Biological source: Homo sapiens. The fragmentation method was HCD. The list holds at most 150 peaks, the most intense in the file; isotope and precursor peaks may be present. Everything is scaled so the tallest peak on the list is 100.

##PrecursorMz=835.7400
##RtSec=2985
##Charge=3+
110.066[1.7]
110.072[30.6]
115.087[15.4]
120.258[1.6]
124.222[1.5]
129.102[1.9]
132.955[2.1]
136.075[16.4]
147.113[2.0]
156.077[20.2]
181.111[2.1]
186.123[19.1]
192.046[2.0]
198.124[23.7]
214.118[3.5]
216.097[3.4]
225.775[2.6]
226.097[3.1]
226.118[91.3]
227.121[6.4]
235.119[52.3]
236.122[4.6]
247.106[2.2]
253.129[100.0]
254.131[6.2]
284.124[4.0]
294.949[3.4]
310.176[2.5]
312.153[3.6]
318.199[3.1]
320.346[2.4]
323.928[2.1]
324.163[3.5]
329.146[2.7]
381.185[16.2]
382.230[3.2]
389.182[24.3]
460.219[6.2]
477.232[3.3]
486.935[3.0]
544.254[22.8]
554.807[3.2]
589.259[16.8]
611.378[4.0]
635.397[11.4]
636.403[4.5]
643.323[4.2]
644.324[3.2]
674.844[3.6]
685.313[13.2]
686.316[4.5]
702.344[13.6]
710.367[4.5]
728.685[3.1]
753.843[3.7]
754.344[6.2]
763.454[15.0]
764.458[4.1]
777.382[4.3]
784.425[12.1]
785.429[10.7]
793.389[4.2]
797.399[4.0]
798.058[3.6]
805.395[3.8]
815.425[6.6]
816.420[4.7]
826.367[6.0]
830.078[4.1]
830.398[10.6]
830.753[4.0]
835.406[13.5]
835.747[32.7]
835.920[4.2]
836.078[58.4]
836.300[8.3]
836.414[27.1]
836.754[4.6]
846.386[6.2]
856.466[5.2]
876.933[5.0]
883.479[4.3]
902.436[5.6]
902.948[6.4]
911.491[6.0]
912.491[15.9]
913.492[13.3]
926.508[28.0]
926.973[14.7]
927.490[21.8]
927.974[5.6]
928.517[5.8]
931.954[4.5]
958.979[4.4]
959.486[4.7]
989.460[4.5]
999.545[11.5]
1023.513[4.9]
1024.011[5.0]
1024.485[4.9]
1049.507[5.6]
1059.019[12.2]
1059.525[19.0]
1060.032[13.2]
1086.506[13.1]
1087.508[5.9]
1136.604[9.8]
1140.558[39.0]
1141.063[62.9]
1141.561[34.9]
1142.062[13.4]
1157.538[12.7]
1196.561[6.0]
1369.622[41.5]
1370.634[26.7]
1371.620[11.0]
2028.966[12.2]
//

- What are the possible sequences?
  1) PQYAEILLAHPDAPMSQVYGAPH, 0.90

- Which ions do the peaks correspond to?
  m/z 253.129: y2
m/z 226.118: b2
m/z 1141.063: y21^2 iso1
m/z 836.078: precursor^3 iso1
m/z 235.119: y2-H2O
m/z 1369.622: y13
m/z 1140.558: y21^2
m/z 1141.561: y21^2 iso2
m/z 835.747: precursor^3
m/z 110.072: imm. H
m/z 836.414: precursor^3 iso2
m/z 1370.634: y13 iso1
m/z 389.182: b3
m/z 198.124: a2
m/z 544.254: y5
m/z 156.077: y1
m/z 1059.525: y20^2 iso1
m/z 589.259: b5
m/z 136.075: imm. Y
m/z 381.185: y4
m/z 702.344: b6
m/z 1142.062: y21^2 iso3
m/z 685.313: y13^2
m/z 1060.032: y20^2 iso2
m/z 1086.506: y10
m/z 1157.538: y11
m/z 1059.019: y20^2
m/z 2028.966: y19-NH3
m/z 999.545: b9
m/z 1136.604: b10
m/z 815.425: b7
m/z 227.121: b2 iso1
m/z 254.131: y2 iso1
m/z 754.344: y7-NH3
m/z 460.219: b4
m/z 911.491: b8-NH3
m/z 1087.508: y10 iso1
m/z 928.517: b8
m/z 902.436: y17^2
m/z 1024.011: y19^2 iso1
m/z 1023.513: y19^2
m/z 959.486: y18^2 iso1
m/z 236.122: y2-H2O iso1
m/z 836.754: precursor^3 iso3
m/z 931.954: b17^2
m/z 710.367: b13^2
m/z 989.460: y9
m/z 958.979: y18^2
m/z 643.323: y6
m/z 830.078: precursor-NH3^3
m/z 284.124: internal PDA
m/z 753.843: y14^2
m/z 674.844: b12^2
m/z 324.163: y3
m/z 216.097: internal SQ
m/z 477.232: internal YAEI
m/z 644.324: y6 iso1

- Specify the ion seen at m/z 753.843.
  That peak, m/z 753.843, is y14^2: the last 14 residues (HPDAPMSQVYGAPH), charge 2+.